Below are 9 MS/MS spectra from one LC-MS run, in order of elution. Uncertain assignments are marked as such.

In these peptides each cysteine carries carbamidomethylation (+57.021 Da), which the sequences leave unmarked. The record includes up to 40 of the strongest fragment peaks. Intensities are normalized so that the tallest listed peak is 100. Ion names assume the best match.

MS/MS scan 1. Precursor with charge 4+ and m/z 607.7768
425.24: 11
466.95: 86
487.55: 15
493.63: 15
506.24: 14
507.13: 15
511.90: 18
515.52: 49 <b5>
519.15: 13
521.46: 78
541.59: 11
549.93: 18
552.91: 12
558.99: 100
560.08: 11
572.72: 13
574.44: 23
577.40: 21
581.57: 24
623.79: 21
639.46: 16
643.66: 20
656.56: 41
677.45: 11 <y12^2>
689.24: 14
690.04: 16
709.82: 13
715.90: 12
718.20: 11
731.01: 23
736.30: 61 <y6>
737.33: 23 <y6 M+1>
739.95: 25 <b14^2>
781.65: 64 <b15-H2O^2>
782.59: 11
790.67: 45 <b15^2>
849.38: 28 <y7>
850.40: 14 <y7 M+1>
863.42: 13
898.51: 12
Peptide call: KN(+0.98)DGVKESSESTNTTIEDEDTK
Posterior probability: 0.65
Alternative assignments: KNDGVKESSESTN(+0.98)TTIEDEDTK - 0.15; something else - 0.20
The fragments leave the site open.

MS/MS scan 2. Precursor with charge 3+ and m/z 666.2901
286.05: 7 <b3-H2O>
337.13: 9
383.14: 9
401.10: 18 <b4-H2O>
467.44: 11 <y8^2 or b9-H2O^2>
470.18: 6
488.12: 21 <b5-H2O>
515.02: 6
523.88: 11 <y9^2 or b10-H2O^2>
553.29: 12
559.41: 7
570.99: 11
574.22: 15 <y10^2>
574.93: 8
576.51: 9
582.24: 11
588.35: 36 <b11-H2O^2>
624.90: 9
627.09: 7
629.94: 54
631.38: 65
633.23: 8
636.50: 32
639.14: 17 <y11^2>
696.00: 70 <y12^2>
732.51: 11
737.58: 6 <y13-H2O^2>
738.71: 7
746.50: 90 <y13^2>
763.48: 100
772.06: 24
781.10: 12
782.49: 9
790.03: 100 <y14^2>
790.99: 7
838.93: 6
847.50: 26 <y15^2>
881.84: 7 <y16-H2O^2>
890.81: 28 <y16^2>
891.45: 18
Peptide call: ESSDSTNT(+27.99)TIEDEDAKAR
Posterior probability: 0.45
Alternative assignments: ESSDSTNTT(+27.99)IEDEDAKAR - 0.20; ESSDST(+27.99)NTTIEDEDAKAR - 0.15; something else - 0.20
The fragments leave the site open.

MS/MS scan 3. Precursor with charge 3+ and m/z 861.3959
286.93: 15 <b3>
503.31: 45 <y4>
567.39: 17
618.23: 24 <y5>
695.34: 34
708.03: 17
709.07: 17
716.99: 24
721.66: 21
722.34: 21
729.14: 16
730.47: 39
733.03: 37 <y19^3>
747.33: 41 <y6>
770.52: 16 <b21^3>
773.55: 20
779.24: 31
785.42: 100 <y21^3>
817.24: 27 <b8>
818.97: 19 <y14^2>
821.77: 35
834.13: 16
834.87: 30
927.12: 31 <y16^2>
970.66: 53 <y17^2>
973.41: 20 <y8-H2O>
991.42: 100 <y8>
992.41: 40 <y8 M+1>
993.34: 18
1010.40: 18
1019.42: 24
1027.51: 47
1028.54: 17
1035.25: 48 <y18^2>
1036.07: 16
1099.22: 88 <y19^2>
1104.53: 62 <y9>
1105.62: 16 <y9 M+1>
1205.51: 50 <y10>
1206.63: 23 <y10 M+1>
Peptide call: NDGVKESSES(+27.99)TNTTIEDEDTKVR
Posterior probability: 0.30
Alternative assignments: NDGVKESSESTNT(+27.99)TIEDEDTKVR - 0.25; NDGVKESSEST(+27.99)NTTIEDEDTKVR - 0.20; NDGVKESSESTNTT(+27.99)IEDEDTKVR - 0.05; something else - 0.20
The fragments leave the site open.

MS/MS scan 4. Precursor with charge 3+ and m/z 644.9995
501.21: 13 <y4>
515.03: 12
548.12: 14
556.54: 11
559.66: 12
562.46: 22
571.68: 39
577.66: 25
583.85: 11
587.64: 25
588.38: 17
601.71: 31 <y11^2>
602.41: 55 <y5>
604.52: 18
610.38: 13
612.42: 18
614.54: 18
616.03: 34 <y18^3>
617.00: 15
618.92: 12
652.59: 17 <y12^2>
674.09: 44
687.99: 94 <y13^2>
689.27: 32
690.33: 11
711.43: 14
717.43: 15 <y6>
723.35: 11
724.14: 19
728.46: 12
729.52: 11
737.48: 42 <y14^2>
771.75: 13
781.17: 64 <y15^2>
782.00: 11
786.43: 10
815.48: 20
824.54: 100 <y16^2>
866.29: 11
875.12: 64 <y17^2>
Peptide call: SPTSSVATPSSTIS(+27.99)TPTKR
Posterior probability: 0.25
Alternative assignments: SPTSSVATPS(+27.99)STISTPTKR - 0.15; SPTSSVATPSS(+27.99)TISTPTKR - 0.15; SPTSSVATPSST(+27.99)ISTPTKR - 0.10; something else - 0.35
The fragments leave the site open.

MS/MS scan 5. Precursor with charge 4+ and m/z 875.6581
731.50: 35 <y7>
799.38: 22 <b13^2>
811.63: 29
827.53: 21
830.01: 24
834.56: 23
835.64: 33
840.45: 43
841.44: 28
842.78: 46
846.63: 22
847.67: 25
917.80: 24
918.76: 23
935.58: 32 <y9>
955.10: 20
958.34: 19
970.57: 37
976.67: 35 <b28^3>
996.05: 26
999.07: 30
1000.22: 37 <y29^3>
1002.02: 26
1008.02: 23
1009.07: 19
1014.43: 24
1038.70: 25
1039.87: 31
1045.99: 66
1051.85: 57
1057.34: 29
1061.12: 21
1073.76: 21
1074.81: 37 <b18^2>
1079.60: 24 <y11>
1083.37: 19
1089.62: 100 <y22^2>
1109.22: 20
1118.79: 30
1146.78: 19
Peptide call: KES(+27.99)ESCDCLQGFQLTHSLGGGTGSGM(+15.99)GTLLISK
Posterior probability: 0.10
Alternative assignments: KESES(+27.99)CDCLQGFQLTHSLGGGTGSGM(+15.99)GTLLISK - 0.10; (+27.99)-KESESCDCLQGFQLTHSLGGGTGSGM(+15.99)GTLLISK - 0.05; something else - 0.75
The fragments leave the site open.

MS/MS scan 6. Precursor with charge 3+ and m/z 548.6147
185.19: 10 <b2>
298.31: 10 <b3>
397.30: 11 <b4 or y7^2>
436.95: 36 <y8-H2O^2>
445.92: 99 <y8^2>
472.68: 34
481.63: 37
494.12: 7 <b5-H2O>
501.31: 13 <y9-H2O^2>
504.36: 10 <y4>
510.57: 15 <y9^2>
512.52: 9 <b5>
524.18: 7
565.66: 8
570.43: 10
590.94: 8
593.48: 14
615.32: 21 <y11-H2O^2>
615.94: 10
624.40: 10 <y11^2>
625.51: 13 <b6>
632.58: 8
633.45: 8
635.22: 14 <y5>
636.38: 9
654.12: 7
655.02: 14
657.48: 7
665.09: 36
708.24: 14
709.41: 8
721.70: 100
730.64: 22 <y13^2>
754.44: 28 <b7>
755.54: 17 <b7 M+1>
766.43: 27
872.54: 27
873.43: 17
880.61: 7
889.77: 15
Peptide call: AILVDLEPGTMDS(+27.99)VR
Posterior probability: 0.85
Alternative assignments: something else - 0.15

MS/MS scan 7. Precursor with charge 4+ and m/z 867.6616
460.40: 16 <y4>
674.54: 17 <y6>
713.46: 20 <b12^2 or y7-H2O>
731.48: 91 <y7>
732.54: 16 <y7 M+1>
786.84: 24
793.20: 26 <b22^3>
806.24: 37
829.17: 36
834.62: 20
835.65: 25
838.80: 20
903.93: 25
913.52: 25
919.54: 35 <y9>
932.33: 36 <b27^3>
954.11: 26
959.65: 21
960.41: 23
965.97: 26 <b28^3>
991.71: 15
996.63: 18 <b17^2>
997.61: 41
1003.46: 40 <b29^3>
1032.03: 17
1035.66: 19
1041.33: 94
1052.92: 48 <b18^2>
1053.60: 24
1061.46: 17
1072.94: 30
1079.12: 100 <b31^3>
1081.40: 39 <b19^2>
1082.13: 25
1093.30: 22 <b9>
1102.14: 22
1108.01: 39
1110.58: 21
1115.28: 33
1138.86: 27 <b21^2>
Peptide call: KEAESCDCLQGFQLTHSLGGGTGS(+27.99)GMGTLLISK
Posterior probability: 0.20
Alternative assignments: KEAESCDCLQGFQLTHSLGGGT(+27.99)GSGMGTLLISK - 0.15; something else - 0.65
The fragments leave the site open.

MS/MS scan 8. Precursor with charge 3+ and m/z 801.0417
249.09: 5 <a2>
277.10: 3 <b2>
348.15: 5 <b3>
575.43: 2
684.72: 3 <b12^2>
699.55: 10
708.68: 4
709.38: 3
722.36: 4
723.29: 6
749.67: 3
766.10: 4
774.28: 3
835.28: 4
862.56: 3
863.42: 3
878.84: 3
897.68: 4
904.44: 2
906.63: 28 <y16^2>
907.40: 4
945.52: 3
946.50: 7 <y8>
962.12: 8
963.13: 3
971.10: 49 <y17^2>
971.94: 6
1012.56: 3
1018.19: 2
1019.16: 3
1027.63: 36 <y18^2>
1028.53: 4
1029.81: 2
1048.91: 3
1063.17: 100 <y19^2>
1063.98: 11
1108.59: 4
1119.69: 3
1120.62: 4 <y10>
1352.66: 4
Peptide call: YLALESMCT(+27.99)LASSEFSHEAVK
Posterior probability: 0.20
Alternative assignments: YLALES(+27.99)MCTLASSEFSHEAVK - 0.10; something else - 0.70
The fragments leave the site open.

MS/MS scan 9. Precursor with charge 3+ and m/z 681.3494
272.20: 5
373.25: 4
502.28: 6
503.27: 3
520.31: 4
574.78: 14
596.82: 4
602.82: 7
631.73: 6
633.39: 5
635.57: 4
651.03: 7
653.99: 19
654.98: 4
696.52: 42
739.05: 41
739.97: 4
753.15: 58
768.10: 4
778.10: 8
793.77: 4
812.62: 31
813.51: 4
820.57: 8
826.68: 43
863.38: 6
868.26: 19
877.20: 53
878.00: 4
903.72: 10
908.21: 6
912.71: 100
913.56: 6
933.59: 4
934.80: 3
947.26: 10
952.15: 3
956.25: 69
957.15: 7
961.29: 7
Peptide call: none found

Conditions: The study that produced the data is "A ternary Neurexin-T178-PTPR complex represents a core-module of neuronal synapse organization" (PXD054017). The study covers Mus musculus and Rattus norvegicus. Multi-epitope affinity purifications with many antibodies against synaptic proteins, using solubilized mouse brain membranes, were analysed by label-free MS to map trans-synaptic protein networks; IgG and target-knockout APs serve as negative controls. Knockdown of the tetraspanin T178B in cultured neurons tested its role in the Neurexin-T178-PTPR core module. Recorded for this sample: material: brain membrane fraction; genotype: NRX3 knockout; treatment: affinity purification with anti-NRX3; method: Orbitrap Elite, CID top10. Proteolysis was carried out with trypsin. Spectra were acquired by CID fragmentation. Fragment m/z values are accurate only to about 0.5.